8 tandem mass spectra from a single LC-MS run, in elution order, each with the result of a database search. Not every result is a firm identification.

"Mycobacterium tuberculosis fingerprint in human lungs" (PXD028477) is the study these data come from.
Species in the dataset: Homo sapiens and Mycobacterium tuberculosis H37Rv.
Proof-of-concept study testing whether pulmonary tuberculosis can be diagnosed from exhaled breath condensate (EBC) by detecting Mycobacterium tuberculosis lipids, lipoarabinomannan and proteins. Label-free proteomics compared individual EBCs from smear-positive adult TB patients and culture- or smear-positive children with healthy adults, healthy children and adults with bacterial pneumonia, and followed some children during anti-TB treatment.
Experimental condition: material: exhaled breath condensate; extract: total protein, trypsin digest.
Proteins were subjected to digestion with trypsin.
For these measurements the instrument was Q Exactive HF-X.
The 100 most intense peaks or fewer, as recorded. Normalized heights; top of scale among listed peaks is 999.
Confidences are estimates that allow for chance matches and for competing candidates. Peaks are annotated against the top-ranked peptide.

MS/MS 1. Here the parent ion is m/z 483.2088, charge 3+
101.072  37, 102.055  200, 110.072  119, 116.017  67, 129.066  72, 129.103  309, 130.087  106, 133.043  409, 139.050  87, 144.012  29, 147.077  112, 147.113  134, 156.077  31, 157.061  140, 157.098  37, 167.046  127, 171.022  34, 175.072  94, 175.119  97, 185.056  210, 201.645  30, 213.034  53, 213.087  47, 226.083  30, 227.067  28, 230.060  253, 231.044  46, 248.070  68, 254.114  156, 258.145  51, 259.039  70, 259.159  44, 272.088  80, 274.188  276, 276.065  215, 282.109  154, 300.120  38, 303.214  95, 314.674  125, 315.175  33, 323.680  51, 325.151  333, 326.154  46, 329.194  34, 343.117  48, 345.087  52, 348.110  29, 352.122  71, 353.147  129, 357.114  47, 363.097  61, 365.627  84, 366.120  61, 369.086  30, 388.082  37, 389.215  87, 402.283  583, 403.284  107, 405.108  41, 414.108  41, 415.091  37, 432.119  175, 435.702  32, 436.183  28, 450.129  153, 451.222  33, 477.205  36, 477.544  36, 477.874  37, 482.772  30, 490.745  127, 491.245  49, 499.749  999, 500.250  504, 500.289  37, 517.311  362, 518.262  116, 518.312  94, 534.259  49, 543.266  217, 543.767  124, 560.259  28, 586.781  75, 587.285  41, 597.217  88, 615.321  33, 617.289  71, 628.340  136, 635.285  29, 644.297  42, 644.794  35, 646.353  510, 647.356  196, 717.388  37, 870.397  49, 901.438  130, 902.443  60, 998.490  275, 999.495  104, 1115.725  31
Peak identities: 147.113 y(1), 303.214 y(2), 402.283 y(3), 201.645 y(3)++, 517.311 y(4), 259.159 y(4)++, 646.353 y(5), 323.680 y(5)++, 717.388 y(6), 901.438 y(8), 451.222 y(8)++, 998.490 y(9), 499.749 y(9)++, 543.266 y(10)++, 586.781 y(11)++, 644.297 y(12)++, 276.065 b(2), 363.097 b(3), 450.129 b(4), 129.103 y(1)-H2O, 130.087 y(1)-NH3, 628.340 y(5)-H2O, 314.674 y(5)-H2O++, 490.745 y(9)-H2O++, 534.259 y(10)-H2O++, 635.285 y(12)-H2O++, 345.087 b(3)-H2O, 432.119 b(4)-H2O, 133.043 a(1), 248.070 a(2), 477.205 prec-H2O+++, 147.077 int SS-CO, 157.061 int D[Dehydrated]S-CO, 167.046 int D[Dehydrated]S-H2O, 175.072 int SS, 185.056 int D[Dehydrated]S, 282.109 int SPD[Dehydrated], 353.147 int PD[Dehydrated]SA, 500.250 int EDVR, 597.217 int PD[Dehydrated]SAED, 102.055 imm. E, 315.175 y(5)-H2O++ 13C, 403.284 y(3) 13C, 477.544 prec-H2O+++ 13C, 477.874 prec-H2O+++ 13C2, 491.245 y(9)-H2O++ 13C, 518.312 y(4) 13C, 543.767 y(10)++ 13C, 587.285 y(11)++ 13C, 644.794 y(12)++ 13C, 647.356 y(5) 13C, 902.443 y(8) 13C, 999.495 y(9) 13C
Possible peptides:
1. C[Carbamidomethyl]DSSPD[Dehydrated]SAEDVRK 55%
2. C[Carbamidomethyl]DSSPDS[Dehydrated]AEDVRK 35%
The peaks do not settle the modification site.

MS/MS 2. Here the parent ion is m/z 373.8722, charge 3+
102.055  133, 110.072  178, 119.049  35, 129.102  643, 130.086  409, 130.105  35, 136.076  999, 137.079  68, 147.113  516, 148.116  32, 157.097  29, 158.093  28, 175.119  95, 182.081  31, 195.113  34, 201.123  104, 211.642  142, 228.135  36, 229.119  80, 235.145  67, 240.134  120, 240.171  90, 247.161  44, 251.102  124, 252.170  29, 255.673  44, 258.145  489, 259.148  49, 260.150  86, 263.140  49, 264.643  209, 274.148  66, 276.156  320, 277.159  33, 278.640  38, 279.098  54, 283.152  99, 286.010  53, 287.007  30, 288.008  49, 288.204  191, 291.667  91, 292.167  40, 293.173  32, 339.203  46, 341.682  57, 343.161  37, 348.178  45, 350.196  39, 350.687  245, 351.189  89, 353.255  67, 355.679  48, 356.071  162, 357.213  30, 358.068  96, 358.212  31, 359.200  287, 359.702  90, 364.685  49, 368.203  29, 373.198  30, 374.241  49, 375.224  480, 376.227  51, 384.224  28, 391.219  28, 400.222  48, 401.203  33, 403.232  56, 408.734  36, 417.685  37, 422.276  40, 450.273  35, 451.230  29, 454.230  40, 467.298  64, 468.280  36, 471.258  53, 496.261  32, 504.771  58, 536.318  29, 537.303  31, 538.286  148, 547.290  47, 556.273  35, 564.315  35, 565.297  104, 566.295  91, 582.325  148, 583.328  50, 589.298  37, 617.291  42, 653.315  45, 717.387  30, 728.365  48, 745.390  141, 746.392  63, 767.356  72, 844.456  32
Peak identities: none
Possible peptides: unassigned

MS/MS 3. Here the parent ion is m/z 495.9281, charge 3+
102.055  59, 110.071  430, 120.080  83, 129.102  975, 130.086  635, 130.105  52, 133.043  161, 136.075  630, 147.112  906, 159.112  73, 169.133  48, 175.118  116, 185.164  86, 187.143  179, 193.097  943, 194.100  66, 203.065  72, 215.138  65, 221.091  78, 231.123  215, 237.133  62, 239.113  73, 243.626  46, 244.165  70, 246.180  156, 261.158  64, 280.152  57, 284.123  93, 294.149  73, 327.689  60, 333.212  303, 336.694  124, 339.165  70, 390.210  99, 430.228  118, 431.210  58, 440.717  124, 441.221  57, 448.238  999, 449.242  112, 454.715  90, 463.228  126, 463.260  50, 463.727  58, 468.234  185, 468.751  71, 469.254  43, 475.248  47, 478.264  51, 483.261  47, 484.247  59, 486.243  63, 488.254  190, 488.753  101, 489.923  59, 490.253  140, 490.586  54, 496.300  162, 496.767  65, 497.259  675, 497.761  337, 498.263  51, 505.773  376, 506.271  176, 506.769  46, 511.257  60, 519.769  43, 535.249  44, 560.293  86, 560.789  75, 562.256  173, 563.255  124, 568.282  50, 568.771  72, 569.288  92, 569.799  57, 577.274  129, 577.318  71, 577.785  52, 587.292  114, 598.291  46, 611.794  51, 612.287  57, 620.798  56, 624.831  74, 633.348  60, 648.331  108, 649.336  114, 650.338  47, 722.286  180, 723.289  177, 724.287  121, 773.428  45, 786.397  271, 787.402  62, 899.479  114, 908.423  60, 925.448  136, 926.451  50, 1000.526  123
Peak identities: 147.112 y(1), 246.180 y(2), 333.212 y(3), 448.238 y(4), 786.397 y(7), 899.479 y(8), 1000.526 y(9), 633.348 y(11)++, 221.091 b(2), 486.243 b(4), 243.626 b(4)++, 587.292 b(5), 294.149 b(5)++, 925.448 b(8), 463.228 b(8)++, 519.769 b(9)++, 620.798 b(11)++, 129.102 y(1)-H2O, 130.086 y(1)-NH3, 430.228 y(4)-H2O, 431.210 y(4)-NH3, 560.293 y(10)-H2O++, 624.831 y(11)-NH3++, 468.234 b(4)-H2O, 908.423 b(8)-NH3, 454.715 b(8)-NH3++, 511.257 b(9)-NH3++, 568.282 b(10)-H2O++, 568.771 b(10)-NH3++, 611.794 b(11)-H2O++, 612.287 b(11)-NH3++, 193.097 a(2), 489.923 prec-H2O+++, 490.253 prec-NH3+++, 187.143 int TL-CO, 203.065 int DS, 215.138 int TL, 239.113 int HT, 339.165 int LN[Ammonia-loss]Q, 110.071 imm. H, 136.075 imm. Y, 130.105 y(1)-H2O 13C, 194.100 a(2) 13C, 449.242 y(4) 13C, 463.727 b(8)++ 13C, 490.586 prec-NH3+++ 13C, 787.402 y(7) 13C, 926.451 b(8) 13C
Possible peptides:
1. GYKHTLN[Ammonia-loss]QIDSVK 50%
2. GYKHTLNQ[Ammonia-loss]IDSVK 25%
The peaks do not settle the modification site.

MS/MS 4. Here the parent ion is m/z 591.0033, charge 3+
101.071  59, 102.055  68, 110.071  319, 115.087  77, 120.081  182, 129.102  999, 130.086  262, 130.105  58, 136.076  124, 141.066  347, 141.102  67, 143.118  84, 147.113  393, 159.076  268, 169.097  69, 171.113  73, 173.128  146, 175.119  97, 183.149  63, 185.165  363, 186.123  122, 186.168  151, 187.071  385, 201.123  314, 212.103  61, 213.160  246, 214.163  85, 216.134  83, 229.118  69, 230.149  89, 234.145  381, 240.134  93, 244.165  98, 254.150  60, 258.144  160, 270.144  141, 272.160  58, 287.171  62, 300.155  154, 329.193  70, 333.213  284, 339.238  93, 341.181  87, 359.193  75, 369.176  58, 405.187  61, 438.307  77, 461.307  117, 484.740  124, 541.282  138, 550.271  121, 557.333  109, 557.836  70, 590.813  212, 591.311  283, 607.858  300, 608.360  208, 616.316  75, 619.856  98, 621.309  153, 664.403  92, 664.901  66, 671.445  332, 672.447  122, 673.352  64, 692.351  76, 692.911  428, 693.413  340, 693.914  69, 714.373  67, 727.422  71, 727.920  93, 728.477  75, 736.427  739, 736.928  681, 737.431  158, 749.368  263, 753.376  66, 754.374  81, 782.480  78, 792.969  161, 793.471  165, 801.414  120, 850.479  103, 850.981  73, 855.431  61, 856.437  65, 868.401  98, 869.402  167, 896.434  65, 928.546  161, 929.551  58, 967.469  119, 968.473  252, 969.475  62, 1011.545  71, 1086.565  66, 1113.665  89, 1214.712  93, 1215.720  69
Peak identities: 147.113 y(1), 234.145 y(2), 333.213 y(3), 461.307 y(4), 671.445 y(6), 928.546 y(8), 1113.665 y(9), 557.333 y(9)++, 1214.712 y(10), 607.858 y(10)++, 664.403 y(11)++, 692.911 y(12)++, 736.427 y(13)++, 792.969 y(14)++, 850.479 y(15)++, 187.071 b(2), 300.155 b(3), 129.102 y(1)-H2O, 130.086 y(1)-NH3, 216.134 y(2)-H2O, 782.480 y(7)-NH3, 727.422 y(13)-H2O++, 727.920 y(13)-NH3++, 369.176 b(4)-H2O, 159.076 a(2), 272.160 a(3), 240.134 int LSG-H2O, 258.144 int LSG, 339.238 int PLK, 359.193 int SGIT, 438.307 int PLKV, 101.071 imm. Q, 102.055 imm. E, 130.105 y(1)-H2O 13C, 557.836 y(9)++ 13C, 608.360 y(10)++ 13C, 664.901 y(11)++ 13C, 672.447 y(6) 13C, 693.413 y(12)++ 13C, 693.914 y(12)++ 13C2, 736.928 y(13)++ 13C, 737.431 y(13)++ 13C2, 793.471 y(14)++ 13C, 850.981 y(15)++ 13C, 929.551 y(8) 13C, 1215.720 y(10) 13C
Possible peptides:
1. ADLSGITK[Carbamidomethyl]EQPLKVSK 75%

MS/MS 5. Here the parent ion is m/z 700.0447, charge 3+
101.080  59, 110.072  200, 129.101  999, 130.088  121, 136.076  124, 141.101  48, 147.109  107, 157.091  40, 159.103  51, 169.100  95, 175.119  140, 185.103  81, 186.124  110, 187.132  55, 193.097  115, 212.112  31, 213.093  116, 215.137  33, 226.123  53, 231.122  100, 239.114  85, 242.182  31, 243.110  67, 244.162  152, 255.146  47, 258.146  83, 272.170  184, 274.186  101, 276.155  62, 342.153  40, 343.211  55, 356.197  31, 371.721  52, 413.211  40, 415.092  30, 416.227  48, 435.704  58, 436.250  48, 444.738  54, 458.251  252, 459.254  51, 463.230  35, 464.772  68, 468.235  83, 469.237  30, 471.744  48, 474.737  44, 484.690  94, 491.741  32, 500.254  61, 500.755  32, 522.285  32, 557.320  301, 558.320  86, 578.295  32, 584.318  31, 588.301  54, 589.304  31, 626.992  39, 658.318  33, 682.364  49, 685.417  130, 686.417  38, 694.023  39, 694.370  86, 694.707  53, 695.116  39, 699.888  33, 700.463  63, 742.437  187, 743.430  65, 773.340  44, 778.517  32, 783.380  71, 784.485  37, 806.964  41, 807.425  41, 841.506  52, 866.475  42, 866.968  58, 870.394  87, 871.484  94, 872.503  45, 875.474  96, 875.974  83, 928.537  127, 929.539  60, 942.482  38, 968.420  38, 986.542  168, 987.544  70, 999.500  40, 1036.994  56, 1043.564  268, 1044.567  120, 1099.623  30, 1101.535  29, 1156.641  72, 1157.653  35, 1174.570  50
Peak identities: 175.119 y(1), 272.170 y(2), 458.251 y(3), 557.320 y(4), 742.437 y(5), 371.721 y(5)++, 841.506 y(6), 928.537 y(7), 464.772 y(7)++, 1043.564 y(8), 522.285 y(8)++, 1156.641 y(9), 875.474 y(14)++, 942.482 b(8), 471.744 b(8)++, 255.146 y(2)-NH3, 866.475 y(14)-H2O++, 866.968 y(14)-NH3++, 468.235 b(4)-H2O, 682.364 b(6)-H2O, 463.230 b(8)-NH3++, 193.097 a(2), 694.370 prec-NH3+++, 110.072 imm. H, 136.076 imm. Y, 459.254 y(3) 13C, 469.237 b(4)-H2O 13C, 558.320 y(4) 13C, 694.707 prec-NH3+++ 13C, 875.974 y(14)++ 13C, 929.539 y(7) 13C, 1044.567 y(8) 13C, 1157.653 y(9) 13C
Possible peptides:
1. GYKHTLNQIDSVK[Carbamidomethyl]VWPR 70%

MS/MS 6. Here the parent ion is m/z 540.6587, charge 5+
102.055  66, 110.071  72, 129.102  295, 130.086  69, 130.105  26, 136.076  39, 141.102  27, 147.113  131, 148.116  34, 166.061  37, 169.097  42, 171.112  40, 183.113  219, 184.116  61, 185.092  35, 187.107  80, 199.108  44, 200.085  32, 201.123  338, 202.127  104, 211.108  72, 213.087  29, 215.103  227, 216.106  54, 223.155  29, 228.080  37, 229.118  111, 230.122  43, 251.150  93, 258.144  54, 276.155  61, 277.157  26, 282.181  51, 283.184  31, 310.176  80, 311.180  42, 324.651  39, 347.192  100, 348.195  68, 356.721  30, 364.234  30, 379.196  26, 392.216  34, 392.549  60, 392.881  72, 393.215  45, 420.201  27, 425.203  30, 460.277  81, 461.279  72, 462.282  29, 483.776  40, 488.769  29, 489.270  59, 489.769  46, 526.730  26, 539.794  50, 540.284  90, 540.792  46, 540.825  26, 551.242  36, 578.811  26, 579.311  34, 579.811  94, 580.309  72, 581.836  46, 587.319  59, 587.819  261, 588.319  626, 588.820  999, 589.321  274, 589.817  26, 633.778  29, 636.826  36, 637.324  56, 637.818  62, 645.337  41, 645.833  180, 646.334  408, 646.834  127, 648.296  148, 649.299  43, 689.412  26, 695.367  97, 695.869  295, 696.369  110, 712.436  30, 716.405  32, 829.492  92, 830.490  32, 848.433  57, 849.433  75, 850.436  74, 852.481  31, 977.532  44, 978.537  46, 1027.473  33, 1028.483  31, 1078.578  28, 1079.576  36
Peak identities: 420.201 y(3), 551.242 y(4), 648.296 y(5), 324.651 y(5)++, 588.820 y(10)++, 392.881 y(10)+++, 166.061 b(1), 526.730 b(8)++, 633.778 b(10)++, 579.811 y(10)-H2O++, 102.055 imm. E, 110.071 imm. H, 393.215 y(10)+++ 13C, 580.309 y(10)-H2O++ 13C, 589.321 y(10)++ 13C, 589.817 y(10)++ 13C2, 649.299 y(5) 13C
Possible peptides:
1. [Formyl]-HTTERDFHVDEQTTVKVPMMNR 35%

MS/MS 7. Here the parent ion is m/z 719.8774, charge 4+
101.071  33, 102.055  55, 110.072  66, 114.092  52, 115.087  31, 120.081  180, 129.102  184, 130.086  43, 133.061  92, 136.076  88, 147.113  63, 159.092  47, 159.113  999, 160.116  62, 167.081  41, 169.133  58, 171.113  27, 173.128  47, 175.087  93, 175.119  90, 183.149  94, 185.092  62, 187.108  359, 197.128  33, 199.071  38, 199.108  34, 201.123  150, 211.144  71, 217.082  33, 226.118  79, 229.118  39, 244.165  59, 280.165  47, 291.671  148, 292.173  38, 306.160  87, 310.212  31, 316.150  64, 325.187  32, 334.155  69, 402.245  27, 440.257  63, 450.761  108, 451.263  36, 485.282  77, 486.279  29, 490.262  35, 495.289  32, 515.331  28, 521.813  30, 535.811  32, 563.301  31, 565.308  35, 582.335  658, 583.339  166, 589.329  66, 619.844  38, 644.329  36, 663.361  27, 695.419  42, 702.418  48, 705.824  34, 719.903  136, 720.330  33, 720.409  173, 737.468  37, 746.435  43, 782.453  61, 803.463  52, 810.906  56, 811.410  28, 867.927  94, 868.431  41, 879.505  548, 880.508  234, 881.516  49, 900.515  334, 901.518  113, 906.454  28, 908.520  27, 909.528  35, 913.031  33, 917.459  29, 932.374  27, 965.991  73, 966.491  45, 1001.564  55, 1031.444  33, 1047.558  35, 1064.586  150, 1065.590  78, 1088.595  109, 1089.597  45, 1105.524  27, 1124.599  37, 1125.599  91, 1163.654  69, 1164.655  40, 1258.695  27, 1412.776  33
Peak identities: 175.119 y(1), 485.282 y(5), 582.335 y(6), 291.671 y(6)++, 695.419 y(7), 782.453 y(8), 879.505 y(9), 440.257 y(9)++, 1064.586 y(11), 1163.654 y(12), 187.108 b(2), 316.150 b(3), 565.308 y(6)-NH3, 1047.558 y(11)-NH3, 159.113 a(2), 167.081 int PS-H2O, 169.133 int PV-CO, 171.113 int TP-CO, 173.128 int SI-CO, 183.149 int PI-CO, 185.092 int PS, 197.128 int PV, 199.071 int ES-H2O, 199.108 int TP, 201.123 int SI, 211.144 int PI, 217.082 int ES, 226.118 int QP, 229.118 int VE, 310.212 int PIV, 325.187 int IPGG, 495.289 int PIVGQ, 101.071 imm. Q, 102.055 imm. E, 110.072 imm. H, 120.081 imm. F, 160.116 a(2) 13C, 292.173 y(6)++ 13C, 583.339 y(6) 13C, 880.508 y(9) 13C, 881.516 y(9) 13C2, 1065.590 y(11) 13C, 1164.655 y(12) 13C
Possible peptides:
1. SVESSSGEAFHVGKTPIVGQPSIPGGPVR 90%

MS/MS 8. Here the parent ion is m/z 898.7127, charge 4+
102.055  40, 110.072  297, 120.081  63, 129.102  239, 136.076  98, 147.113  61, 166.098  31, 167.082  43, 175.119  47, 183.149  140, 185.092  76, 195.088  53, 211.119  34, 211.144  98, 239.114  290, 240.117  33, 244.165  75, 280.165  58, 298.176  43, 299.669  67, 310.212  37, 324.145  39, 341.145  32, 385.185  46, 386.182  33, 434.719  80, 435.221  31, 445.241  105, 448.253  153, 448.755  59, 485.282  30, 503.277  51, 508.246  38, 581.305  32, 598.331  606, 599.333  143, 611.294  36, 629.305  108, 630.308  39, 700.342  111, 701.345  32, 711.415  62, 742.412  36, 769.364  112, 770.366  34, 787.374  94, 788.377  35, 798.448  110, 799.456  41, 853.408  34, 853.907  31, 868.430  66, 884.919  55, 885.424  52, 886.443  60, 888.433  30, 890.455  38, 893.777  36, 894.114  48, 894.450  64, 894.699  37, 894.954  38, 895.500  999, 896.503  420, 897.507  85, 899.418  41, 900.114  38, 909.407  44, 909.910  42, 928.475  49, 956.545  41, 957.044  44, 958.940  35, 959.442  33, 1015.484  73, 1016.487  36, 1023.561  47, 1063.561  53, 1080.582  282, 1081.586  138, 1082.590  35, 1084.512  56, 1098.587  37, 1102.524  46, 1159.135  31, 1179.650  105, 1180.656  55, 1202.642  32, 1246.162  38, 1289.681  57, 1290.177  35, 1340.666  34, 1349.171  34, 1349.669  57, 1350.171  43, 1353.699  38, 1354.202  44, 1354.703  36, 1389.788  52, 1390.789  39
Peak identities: 175.119 y(1), 485.282 y(5), 598.331 y(6), 299.669 y(6)++, 711.415 y(7), 798.448 y(8), 895.500 y(9), 448.253 y(9)++, 1023.561 y(10), 1080.582 y(11), 1179.650 y(12), 1389.788 y(14), 956.545 y(19)++, 1353.699 y(27)++, 239.114 b(2), 386.182 b(3), 629.305 b(6), 700.342 b(7), 787.374 b(8), 886.443 b(9), 1015.484 b(10), 508.246 b(10)++, 1102.524 b(11), 909.407 b(18)++, 958.940 b(19)++, 1349.171 b(27)++, 581.305 y(6)-NH3, 503.277 y(10)-H2O++, 1063.561 y(11)-NH3, 611.294 b(6)-H2O, 769.364 b(8)-H2O, 385.185 b(8)-H2O++, 868.430 b(9)-H2O, 434.719 b(9)-H2O++, 1084.512 b(11)-H2O, 1340.666 b(27)-NH3++, 211.119 a(2), 167.082 int PS-H2O, 183.149 int PI-CO, 185.092 int PS, 211.144 int PI, 280.165 int PSI-H2O, 298.176 int PSI, 310.212 int PIV, 102.055 imm. E, 110.072 imm. H, 120.081 imm. F, 240.117 b(2) 13C, 435.221 b(9)-H2O++ 13C, 448.755 y(9)++ 13C, 599.333 y(6) 13C, 630.308 b(6) 13C, 701.345 b(7) 13C, 770.366 b(8)-H2O 13C, 788.377 b(8) 13C, 799.456 y(8) 13C, 896.503 y(9) 13C, 897.507 y(9) 13C2, 909.910 b(18)++ 13C, 957.044 y(19)++ 13C, 959.442 b(19)++ 13C, 1016.487 b(10) 13C, 1081.586 y(11) 13C, 1082.590 y(11) 13C2, 1180.656 y(12) 13C, 1349.669 b(27)++ 13C, 1350.171 b(27)++ 13C2, 1354.202 y(27)++ 13C, 1354.703 y(27)++ 13C2, 1390.789 y(14) 13C
Possible peptides:
1. HTFSGVASVESSSGEAFHVGKTPIVGQPSIP[Oxidation]GGPVR 90%